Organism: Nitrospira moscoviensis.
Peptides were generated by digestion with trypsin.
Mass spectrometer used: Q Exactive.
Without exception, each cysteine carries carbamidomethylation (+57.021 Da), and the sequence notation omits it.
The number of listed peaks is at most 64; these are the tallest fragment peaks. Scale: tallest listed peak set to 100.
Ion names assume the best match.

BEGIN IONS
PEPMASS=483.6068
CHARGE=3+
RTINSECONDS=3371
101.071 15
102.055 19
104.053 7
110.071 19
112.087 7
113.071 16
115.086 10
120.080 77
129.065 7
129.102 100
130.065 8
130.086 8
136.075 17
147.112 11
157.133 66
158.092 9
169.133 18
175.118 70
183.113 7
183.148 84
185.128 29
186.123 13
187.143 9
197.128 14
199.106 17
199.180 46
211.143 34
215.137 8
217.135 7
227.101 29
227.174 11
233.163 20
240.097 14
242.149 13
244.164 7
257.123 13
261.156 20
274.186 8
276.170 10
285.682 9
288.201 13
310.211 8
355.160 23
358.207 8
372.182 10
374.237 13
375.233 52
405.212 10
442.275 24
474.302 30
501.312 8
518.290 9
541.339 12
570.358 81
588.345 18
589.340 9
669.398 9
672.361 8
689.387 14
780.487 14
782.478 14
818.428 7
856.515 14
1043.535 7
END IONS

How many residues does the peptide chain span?
12 residues long.

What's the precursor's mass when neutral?
Evaluating 3 × (m/z − 1.00728) gives 1447.799 Da.

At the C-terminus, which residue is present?
R, arginine.

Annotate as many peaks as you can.
175.12 is y1 | 288.20 is y2 | 375.23 is y3 | 474.30 is y4 | 588.35 is y5 | 689.39 is y6 | 818.43 is y7 | 261.16 is b2 | 518.29 is b4 | 158.09 is y1-NH3 | 358.21 is y3-NH3 | 672.36 is y6-NH3 | 1043.54 is y9-NH3 | 186.12 is b3-H2O++ | 233.16 is a2 | 405.21 is internal-FKE | 102.06 is imm(E) | 112.09 is imm(R-NH3) | 120.08 is imm(F)

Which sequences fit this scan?
LFKELETNVSLR (0.99)

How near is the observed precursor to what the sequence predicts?
By calculation the m/z is 483.6084, which means an error of -3.4 ppm.

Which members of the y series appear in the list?
y1, y2, y3, y4, y5, y6 and y7.